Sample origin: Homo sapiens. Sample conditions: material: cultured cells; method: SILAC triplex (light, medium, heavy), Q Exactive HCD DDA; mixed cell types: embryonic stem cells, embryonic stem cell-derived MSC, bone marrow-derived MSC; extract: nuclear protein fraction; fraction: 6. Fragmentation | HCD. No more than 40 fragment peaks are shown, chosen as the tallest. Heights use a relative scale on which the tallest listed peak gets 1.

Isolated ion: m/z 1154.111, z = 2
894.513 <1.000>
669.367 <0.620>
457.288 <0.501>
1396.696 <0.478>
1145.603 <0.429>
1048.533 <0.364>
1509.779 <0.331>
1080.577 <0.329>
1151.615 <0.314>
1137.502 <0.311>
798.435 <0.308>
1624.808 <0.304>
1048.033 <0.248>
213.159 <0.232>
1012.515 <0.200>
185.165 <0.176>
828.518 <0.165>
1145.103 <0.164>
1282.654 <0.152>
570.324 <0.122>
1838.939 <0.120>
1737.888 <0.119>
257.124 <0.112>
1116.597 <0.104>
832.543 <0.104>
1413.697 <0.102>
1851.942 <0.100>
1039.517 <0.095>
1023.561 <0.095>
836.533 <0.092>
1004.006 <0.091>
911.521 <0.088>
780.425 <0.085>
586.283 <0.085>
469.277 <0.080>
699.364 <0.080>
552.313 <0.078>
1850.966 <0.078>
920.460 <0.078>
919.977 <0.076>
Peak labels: y4 at 457.288, y6 at 669.367, y8 at 894.513, y9 at 1023.561, y10 at 1080.577, y11 at 1151.615, y12 at 1282.654, y13 at 1396.696, y14 at 1509.779, y15 at 1624.808, y16 at 1737.888, y17 at 1838.939, y17^2+ at 919.977, y19^2+ at 1012.515, y20^2+ at 1048.033, b2 at 213.159, b5 at 469.277, b6 at 570.324, b8 at 798.435, b9 at 911.521, b14 at 1413.697, b21^2+ at 1116.597, y20-17^2+ at 1039.517, b6-18 at 552.313, b8-18 at 780.425, a2 at 185.165, parent-18^2+ at 1145.103, parent-17^2+ at 1145.603, int AGQ at 257.124, y20^2+ iso1 at 1048.533
Top candidate: VLAGQTLDINMAGEPKPDRPKG
Certainty: 99%
Mods: none | Formula: C99H167N29O32S | Share of listed intensity explained: 86% | Bonds covered: 15 of 21 | Protein: RNA-binding protein Raly (RALY, Q9UKM9) | Location: 79-100 | Residues whose order the peaks leave open: V1-L2, G4-Q5, P15-K16, P17-D18, R19-K21